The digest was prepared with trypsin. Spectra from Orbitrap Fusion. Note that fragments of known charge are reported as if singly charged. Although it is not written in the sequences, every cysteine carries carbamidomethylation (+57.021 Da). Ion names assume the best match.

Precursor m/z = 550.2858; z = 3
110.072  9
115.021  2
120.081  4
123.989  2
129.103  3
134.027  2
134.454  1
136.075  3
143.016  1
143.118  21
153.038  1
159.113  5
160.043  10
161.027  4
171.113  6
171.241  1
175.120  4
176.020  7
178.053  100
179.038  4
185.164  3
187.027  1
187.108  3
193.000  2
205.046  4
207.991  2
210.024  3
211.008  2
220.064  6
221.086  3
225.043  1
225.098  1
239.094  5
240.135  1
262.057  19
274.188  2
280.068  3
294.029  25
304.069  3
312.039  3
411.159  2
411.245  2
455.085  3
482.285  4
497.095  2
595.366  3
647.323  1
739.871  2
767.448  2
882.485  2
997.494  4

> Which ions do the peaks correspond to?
[(110.072, "imm H"), (143.118, "a2"), (171.113, "b2"), (175.120, "y1"), (240.135, "b3-H2O"), (274.188, "y2"), (411.245, "y3"), (482.285, "y4"), (595.366, "y5"), (739.871, "y14^2"), (767.448, "y7"), (882.485, "y8"), (997.494, "y9")]

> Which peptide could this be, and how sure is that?
- GLSVASHDDATLAHVR (prob. 99%)

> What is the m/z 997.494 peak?
m/z 997.494 is assigned as y9, that is, the last 9 residues (DDATLAHVR), charge 1+.

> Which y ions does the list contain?
y1, y2, y3, y4, y5, y7, y8, y9 and y14.

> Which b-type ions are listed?
b2.